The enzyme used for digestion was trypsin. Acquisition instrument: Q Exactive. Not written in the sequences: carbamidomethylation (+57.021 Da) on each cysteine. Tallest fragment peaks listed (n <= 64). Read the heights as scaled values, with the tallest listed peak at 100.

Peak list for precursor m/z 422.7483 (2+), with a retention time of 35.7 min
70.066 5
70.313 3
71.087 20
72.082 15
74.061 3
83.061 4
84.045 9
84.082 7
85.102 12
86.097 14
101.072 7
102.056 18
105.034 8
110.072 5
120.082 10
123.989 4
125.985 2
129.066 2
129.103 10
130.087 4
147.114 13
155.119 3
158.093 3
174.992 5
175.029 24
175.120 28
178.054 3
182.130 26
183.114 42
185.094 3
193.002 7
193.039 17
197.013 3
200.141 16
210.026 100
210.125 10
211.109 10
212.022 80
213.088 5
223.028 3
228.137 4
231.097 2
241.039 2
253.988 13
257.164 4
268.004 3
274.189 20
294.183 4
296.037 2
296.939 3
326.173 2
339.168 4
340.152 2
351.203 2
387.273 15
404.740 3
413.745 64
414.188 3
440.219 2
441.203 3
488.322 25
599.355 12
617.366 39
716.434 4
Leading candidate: QVETIVR, probability 0.99
Modified residues: none
Chemical formula: C36H65N11O12
Cleavages seen: 6 of 6
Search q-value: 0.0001
Neutral mass: 843.482 Da
Order not fixed by the main ion series: none
Fragment matches: 72.082 immonium V, 74.061 immonium T, 84.045 immonium E-H2O, 86.097 immonium L/I, 101.072 a1, 102.056 immonium E, 158.093 y1-NH3, 175.120 y1, 200.141 a2, 210.125 b2-H2O, 211.109 b2-NH3, 228.137 b2, 257.164 y2-NH3, 274.189 y2, 339.168 b3-H2O, 340.152 b3-NH3, 387.273 y3, 413.745 precursor-H2O(2+), 440.219 b4-H2O, 441.203 b4-NH3, 488.322 y4, 599.355 y5-H2O, 617.366 y5, 716.434 y6